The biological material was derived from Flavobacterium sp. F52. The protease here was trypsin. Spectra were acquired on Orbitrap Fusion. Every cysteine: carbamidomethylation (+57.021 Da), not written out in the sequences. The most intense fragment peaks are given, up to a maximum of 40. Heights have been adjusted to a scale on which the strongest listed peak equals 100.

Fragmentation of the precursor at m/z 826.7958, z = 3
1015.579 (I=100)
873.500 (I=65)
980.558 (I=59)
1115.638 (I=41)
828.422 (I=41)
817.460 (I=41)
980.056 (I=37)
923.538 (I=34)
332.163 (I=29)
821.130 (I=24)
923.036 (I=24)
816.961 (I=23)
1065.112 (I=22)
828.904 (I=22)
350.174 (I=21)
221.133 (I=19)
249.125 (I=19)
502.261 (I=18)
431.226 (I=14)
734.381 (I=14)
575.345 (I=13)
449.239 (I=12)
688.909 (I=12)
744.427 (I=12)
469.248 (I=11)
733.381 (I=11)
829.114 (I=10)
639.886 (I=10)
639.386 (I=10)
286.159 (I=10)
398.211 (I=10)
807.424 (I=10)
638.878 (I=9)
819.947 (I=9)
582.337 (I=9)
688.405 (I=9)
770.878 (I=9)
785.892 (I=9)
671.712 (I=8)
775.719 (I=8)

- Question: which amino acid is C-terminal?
  Lysine [K].

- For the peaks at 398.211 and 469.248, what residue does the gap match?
  The observed gap, 71.037, agrees with the residue mass of alanine (A), 71.037.

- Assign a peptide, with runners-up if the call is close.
  TFTVANVIQEVQRPTLVLAHNK - 0.99

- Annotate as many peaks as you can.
  398.211 y3 | 469.248 y4 | 582.337 y5 | 638.878 y11++ | 688.405 y12++ | 816.961 y14++ | 873.500 y15++ | 923.036 y16++ | 980.056 y17++ | 1015.579 y18++ | 1065.112 y19++ | 1115.638 y20++ | 249.125 b2 | 350.174 b3 | 449.239 b4 | 733.381 b7 | 744.427 y13-NH3++ | 332.163 b3-H2O | 431.226 b4-H2O | 502.261 b5-H2O | 221.133 a2 | 821.130 prec-NH3+++ | 688.909 y12++ 13C | 817.460 y14++ 13C | 923.538 y16++ 13C | 980.558 y17++ 13C